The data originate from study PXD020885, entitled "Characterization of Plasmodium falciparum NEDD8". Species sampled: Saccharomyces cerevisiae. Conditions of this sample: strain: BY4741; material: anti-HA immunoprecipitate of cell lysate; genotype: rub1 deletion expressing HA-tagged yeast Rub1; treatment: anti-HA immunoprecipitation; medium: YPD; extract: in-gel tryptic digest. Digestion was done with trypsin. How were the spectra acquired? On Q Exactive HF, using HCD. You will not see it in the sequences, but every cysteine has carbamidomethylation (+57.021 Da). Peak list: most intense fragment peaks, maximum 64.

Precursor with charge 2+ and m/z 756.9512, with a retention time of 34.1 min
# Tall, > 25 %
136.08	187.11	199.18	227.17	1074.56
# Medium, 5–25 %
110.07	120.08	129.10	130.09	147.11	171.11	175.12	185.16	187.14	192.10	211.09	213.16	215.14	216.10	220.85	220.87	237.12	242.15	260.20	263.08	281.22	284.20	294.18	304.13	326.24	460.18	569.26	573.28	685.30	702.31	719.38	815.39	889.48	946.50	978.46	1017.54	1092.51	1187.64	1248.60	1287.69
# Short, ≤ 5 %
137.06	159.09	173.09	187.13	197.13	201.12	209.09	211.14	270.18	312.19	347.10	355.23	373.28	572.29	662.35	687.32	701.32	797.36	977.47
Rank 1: ILVLGAGGLGCEILK - 90%
Modified residues: only the fixed ones; Error: +8.8 ppm; Backbone bonds with an ion: 11 of 14; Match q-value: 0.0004; Protein: NEDD8-activating enzyme E1 catalytic subunit (UBA3, Q99344); Residues the ladder does not order: G8-L9, C11-E12
Peaks accounted for: 147.11 [y1], 260.20 [y2], 373.28 [y3], 662.35 [y5], 719.38 [y6], 889.48 [y8], 946.50 [y9], 1017.54 [y10], 1074.56 [y11], 1187.64 [y12], 227.17 [b2], 326.24 [b3], 129.10 [y1-H2O], 130.09 [y1-NH3], 199.18 [a2], 171.11 [internal LG], 185.16 [internal LV-CO], 213.16 [internal LV], 242.15 [internal LGA], 270.18 [internal VLG], 347.10 [internal GCE], 460.18 [internal LGCE]